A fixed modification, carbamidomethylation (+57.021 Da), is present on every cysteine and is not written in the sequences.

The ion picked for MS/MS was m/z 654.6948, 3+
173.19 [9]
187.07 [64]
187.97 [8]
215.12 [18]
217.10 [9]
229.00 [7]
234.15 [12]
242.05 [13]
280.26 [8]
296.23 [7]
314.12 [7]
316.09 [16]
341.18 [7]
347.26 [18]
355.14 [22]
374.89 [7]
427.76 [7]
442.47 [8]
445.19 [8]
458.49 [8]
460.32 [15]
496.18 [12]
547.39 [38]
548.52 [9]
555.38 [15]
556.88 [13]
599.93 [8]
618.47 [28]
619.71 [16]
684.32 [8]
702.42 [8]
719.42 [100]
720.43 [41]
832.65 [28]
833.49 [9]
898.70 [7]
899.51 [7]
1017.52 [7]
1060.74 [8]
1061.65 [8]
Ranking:
1) DVTGTVESLDLITASILSK | very strong
Chemical formula: C85H148N20O32
Monoisotopic mass: 1961.0569 Da
Error: +2.9 ppm
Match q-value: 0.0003
From protein: Thymidine phosphorylase (deoA, A0AAX3W9F8)
Protein positions: 169-187
Measured neutral mass: 1961.063 Da
Annotation: 187.07 = a2+ | 215.12 = b2+ | 217.10 = y2-NH3+ | 234.15 = y2+ | 316.09 = b3+ | 347.26 = y3+ | 355.14 = b4-H2O+ | 460.32 = y4+ | 547.39 = y5+ | 548.52 = y5+ isotope | 555.38 = b6-H2O+ | 556.88 = b11-H2O++ | 618.47 = y6+ | 684.32 = b7-H2O+ | 719.42 = y7+ | 720.43 = y7+ isotope | 832.65 = y8+ | 833.49 = y8+ isotope | 899.51 = b18-H2O++ | 1017.52 = b10+ | 1060.74 = y10+

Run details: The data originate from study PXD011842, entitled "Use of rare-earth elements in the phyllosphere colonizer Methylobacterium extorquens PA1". Sample species: Methylorubrum extorquens PA1. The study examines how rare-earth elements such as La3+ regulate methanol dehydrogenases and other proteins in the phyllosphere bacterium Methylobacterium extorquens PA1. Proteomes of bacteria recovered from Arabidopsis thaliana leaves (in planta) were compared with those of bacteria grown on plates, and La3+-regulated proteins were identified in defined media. The proteins had been digested by trypsin. The fragmentation method was HCD, and the measurements were made on Orbitrap Fusion. MS2 resolution: low (0.5 m/z tolerance).